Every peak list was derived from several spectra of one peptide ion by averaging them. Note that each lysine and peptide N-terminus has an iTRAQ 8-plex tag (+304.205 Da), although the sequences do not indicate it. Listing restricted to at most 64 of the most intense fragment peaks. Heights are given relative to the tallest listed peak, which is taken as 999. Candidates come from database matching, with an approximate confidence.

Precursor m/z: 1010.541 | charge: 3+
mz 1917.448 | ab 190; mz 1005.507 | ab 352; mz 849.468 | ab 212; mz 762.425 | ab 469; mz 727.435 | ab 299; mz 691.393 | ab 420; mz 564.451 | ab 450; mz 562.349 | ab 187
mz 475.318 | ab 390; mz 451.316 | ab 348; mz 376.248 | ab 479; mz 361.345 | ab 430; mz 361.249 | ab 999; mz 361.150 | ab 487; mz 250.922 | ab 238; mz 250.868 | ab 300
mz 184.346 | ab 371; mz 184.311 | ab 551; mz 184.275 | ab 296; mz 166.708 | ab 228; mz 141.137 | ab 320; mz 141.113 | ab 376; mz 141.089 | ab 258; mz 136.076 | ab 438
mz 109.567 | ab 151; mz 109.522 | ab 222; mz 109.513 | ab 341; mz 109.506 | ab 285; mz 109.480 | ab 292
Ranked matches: {"AVSEASSSFGAGYVAGPVTFIFEK": "90%"}
Elemental formula: C126[13C]14H213N31[15N]2O41
Monoisotopic mass: 3028.6007 Da
Share of listed intensity explained: 35%
Bonds covered: 8 of 23
Protein match: Plasma membrane-associated cation-binding protein 1 (PCAP1, Q96262)
Location: 102-125
Fragment ions:
* 376.25 = b1
* 762.43 = b5
* 136.08 = immonium Y
* 691.39 = b4
* 475.32 = b2
* 1005.51 = b8-H2O
* 451.32 = y1
* 727.44 = y3
* 849.47 = b6
* 562.35 = b3

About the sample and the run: The sample under study is from Arabidopsis thaliana. Ions fragmented via HCD.